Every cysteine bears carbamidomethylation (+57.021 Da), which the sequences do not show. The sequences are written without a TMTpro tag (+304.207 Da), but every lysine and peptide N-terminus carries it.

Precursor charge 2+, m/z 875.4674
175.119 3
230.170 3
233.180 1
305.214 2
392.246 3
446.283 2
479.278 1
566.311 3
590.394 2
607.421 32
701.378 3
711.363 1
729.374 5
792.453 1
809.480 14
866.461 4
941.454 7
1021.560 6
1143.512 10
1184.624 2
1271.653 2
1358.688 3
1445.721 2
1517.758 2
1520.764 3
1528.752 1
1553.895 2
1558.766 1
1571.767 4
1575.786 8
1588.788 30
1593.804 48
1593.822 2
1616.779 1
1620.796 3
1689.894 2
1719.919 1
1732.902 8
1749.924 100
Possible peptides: {"SSSYPDSN(+0.98)KR": "99%"}
Monoisotopic mass: 1748.9190 Da; Precursor mass error: +0.7 ppm; Share of listed intensity explained: 62%; Bond coverage: 7 of 9; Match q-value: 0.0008; From protein: Sorbin and SH3 domain-containing protein 2 isoform X1 (SORBS2, A0A9F5MUI1); Organism: Python bivittatus; Neutral mass: 1748.920 Da
Annotation:
| m/z | ion |
|---|---|
| 175.119 | y1 |
| 607.421 | y2 |
| 809.480 | y4 |
| 1021.560 | y6 |
| 1184.624 | y7 |
| 1271.653 | y8 |
| 1358.688 | y9 |
| 392.246 | b1 |
| 479.278 | b2 |
| 566.311 | b3 |
| 729.374 | b4 |
| 941.454 | b6 |
| 1143.512 | b8 |
| 590.394 | y2-NH3 |
| 792.453 | y4-NH3 |
| 711.363 | b4-H2O |
| 701.378 | a4 |
| 866.461 | precursor-H2O++ |
| 1749.924 | precursor |
| 305.214 | tag ion |

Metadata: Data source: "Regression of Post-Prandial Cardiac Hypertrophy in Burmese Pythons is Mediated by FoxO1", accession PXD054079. Source organism: Python bivittatus. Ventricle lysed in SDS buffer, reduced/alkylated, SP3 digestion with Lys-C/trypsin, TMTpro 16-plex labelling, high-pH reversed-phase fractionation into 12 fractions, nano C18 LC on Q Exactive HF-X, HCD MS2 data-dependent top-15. Recorded for this sample: material: heart ventricle tissue; mixed: pooled feeding timepoints (TMT multiplex). Proteolysis: trypsin. Spectrometer: Q Exactive HF-X. The peak lists were processed by MaxQuant, which moves fragments of known charge to their 1+ m/z.